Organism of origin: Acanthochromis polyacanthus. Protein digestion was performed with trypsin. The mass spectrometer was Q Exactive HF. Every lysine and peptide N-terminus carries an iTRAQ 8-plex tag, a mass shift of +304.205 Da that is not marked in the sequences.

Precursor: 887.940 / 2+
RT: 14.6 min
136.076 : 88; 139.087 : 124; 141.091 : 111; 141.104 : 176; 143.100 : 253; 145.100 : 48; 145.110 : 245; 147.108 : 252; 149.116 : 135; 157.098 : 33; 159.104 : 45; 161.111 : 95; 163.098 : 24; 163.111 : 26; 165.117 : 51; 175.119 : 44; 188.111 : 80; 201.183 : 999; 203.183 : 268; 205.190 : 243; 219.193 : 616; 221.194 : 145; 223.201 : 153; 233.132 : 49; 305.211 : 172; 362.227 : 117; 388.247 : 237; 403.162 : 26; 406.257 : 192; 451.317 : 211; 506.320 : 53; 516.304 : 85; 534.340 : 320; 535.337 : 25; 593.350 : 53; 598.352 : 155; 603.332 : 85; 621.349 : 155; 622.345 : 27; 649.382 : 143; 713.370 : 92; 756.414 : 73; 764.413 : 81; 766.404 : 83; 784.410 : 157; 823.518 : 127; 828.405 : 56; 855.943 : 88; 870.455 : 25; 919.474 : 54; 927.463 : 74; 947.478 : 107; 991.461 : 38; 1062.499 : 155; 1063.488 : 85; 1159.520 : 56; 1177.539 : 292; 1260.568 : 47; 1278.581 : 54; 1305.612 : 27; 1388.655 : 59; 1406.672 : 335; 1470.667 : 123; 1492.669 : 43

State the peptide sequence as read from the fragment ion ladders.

From precursor m/z 887.940 and charge 2+, the neutral mass comes to 1773.865 Da.

y ladder as read from the C-terminus, with water plus a proton (19.018) as the base:
y1 451.317: +432.299 = K(+304.21)
y2 598.352: +147.035 = M(+15.99)
y3 713.370: +115.018 = D
y4 828.405: +115.035 = D
y5 991.461: +163.056 = Y
MH+ minus the last y ion: 783.41 = a gap (residues unknown)

The b-ion series, read from the N-terminus, with a start of 1.007 (one proton):
b1 406.257: +405.250 = T with the terminal +304.21
b3 621.349: +215.092 = a gap that could be N + T, or Q + S
b4 784.410: +163.061 = Y
b5 947.478: +163.068 = Y
b6 1062.499: +115.021 = D
b7 1177.539: +115.040 = D
Subtract the last b ion from the whole peptide (MH+, less water): 579.32 = a gap that could be K(+304.21) + M(+15.99)

The steps fix T<gap 215.092>YYDDM[+15.9949]K, where a mass stands for residues that they leave open.

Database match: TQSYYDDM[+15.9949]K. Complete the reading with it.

QS accounts for the 215.092 gap (calc. 215.091).
Calculated mass 1773.870 Da; observed 1773.865 Da.

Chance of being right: 99%
What each peak is: y1 at 451.317, y2 at 598.352, y3 at 713.370, y4 at 828.405, y5 at 991.461, b1 at 406.257, b3 at 621.349, b4 at 784.410, b5 at 947.478, b6 at 1062.499, b7 at 1177.539, y3-64 at 649.382, b2-18 at 516.304, b3-18 at 603.332, b4-18 at 766.404, b7-18 at 1159.520, b8-64 at 1260.568, a2 at 506.320, a3 at 593.350, a4 at 756.414, a5 at 919.474, parent-64^2+ at 855.943, imm Y at 136.076, intact tag at 305.211